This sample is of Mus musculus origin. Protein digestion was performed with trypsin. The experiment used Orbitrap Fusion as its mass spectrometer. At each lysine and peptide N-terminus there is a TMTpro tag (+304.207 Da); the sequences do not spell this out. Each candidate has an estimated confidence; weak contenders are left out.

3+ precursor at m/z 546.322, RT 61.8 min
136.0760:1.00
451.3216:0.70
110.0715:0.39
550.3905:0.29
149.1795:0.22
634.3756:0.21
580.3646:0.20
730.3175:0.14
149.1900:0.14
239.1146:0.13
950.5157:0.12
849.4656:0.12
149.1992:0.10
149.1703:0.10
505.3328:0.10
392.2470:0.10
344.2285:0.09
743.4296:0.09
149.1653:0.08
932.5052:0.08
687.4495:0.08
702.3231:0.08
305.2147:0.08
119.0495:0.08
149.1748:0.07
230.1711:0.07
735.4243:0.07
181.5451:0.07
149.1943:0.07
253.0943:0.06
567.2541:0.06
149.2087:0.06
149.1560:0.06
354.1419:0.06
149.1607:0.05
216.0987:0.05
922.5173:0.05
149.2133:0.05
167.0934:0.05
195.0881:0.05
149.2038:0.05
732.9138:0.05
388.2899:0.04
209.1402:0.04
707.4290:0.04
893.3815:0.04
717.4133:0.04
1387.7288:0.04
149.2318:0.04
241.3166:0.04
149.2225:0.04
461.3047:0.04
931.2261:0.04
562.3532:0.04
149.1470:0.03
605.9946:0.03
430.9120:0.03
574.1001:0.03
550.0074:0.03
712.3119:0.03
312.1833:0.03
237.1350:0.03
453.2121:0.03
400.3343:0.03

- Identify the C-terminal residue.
  Residue: lysine (K).

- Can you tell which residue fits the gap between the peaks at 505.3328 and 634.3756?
  For a gap of 129.0428, the match is glutamate (E), with residue mass 129.0426.

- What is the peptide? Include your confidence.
  * SLETNTHVK - 0.99

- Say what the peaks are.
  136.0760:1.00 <none>
451.3216:0.70 <y1>
110.0715:0.39 <immonium H>
550.3905:0.29 <y2>
149.1795:0.22 <none>
634.3756:0.21 <b3>
580.3646:0.20 <none>
730.3175:0.14 <none>
149.1900:0.14 <none>
239.1146:0.13 <none>
950.5157:0.12 <b6>
849.4656:0.12 <b5>
149.1992:0.10 <none>
149.1703:0.10 <none>
505.3328:0.10 <b2>
392.2470:0.10 <b1>
344.2285:0.09 <y3^2+>
743.4296:0.09 <none>
149.1653:0.08 <none>
932.5052:0.08 <b6-H2O>
687.4495:0.08 <y3>
702.3231:0.08 <none>
305.2147:0.08 <cleaved tag>
119.0495:0.08 <none>
149.1748:0.07 <none>
230.1711:0.07 <none>
735.4243:0.07 <b4>
181.5451:0.07 <none>
149.1943:0.07 <none>
253.0943:0.06 <none>
567.2541:0.06 <none>
149.2087:0.06 <none>
149.1560:0.06 <none>
354.1419:0.06 <none>
149.1607:0.05 <none>
216.0987:0.05 <none>
922.5173:0.05 <a6>
149.2133:0.05 <none>
167.0934:0.05 <none>
195.0881:0.05 <none>
149.2038:0.05 <none>
732.9138:0.05 <none>
388.2899:0.04 <none>
209.1402:0.04 <none>
707.4290:0.04 <a4>
893.3815:0.04 <none>
717.4133:0.04 <b4-H2O>
1387.7288:0.04 <none>
149.2318:0.04 <none>
241.3166:0.04 <none>
149.2225:0.04 <none>
461.3047:0.04 <none>
931.2261:0.04 <none>
562.3532:0.04 <none>
149.1470:0.03 <none>
605.9946:0.03 <none>
430.9120:0.03 <none>
574.1001:0.03 <none>
550.0074:0.03 <none>
712.3119:0.03 <none>
312.1833:0.03 <none>
237.1350:0.03 <none>
453.2121:0.03 <none>
400.3343:0.03 <none>

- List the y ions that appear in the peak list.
  y1, y2 and y3.

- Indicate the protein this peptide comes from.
  Tropomodulin-2 (Tmod2, Q9JKK7), residues 221 to 229.

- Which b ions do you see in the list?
  b1, b2, b3, b4, b5 and b6.

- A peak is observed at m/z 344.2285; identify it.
  What appears at m/z 344.2285 is y3^2+, namely the last 3 residues (HVK), charge 2+.